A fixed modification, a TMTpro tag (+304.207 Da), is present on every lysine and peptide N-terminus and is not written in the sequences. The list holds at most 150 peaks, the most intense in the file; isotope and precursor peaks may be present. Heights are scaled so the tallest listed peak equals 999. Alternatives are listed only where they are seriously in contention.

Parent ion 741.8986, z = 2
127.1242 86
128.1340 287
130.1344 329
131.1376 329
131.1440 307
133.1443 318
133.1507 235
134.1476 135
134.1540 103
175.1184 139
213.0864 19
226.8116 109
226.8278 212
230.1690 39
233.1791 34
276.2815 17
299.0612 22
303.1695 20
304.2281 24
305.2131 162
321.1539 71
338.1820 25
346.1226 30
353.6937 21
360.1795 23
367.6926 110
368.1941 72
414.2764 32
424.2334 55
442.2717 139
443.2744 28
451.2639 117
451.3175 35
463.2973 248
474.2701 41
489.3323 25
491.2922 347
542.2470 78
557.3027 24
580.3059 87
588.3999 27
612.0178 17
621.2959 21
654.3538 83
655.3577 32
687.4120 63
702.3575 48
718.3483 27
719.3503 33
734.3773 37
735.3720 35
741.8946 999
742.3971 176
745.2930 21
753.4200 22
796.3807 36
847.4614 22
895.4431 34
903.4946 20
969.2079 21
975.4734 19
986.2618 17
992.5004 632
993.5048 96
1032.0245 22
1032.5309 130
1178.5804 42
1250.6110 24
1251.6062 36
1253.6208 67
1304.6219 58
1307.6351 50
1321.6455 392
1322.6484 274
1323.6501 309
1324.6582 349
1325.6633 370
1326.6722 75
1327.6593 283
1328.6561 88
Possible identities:
  WPVSEEIYR 99%
PTMs: only the fixed ones
Elemental formula: C63[13C]7H104N14[15N]2O19
Error: -0.9 ppm
Explained intensity: 58%
Backbone bonds with an ion: 7 of 8
Precursor neutral mass: 1481.783 Da
Peak assignments:
127.1242,reporter ion
128.1340,reporter ion
130.1344,reporter ion
131.1376,reporter ion
131.1440,reporter ion
133.1443,reporter ion
133.1507,reporter ion
134.1476,reporter ion
134.1540,reporter ion
175.1184,y1
305.2131,intact tag
321.1539,y2-NH3
338.1820,y2
346.1226,internal SEE
451.2639,y3
463.2973,a1
491.2922,b1
542.2470,internal PVSEE
580.3059,y4
687.4120,b3
741.8946,precursor²⁺
742.3971,precursor²⁺ M+1
796.3807,y6
895.4431,y7
903.4946,b5
975.4734,y8-NH3
992.5004,y8
993.5048,y8 M+1
1032.5309,b6
Probable second peptide in the scan: HYEIVFMVHPDQSEQVPGM(ox)IER (4+), giving y5 621.2959, y6 718.3483, b3 734.3773, b4 847.4614

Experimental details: Proteolysis was carried out with trypsin. Data acquired on Orbitrap Fusion Lumos.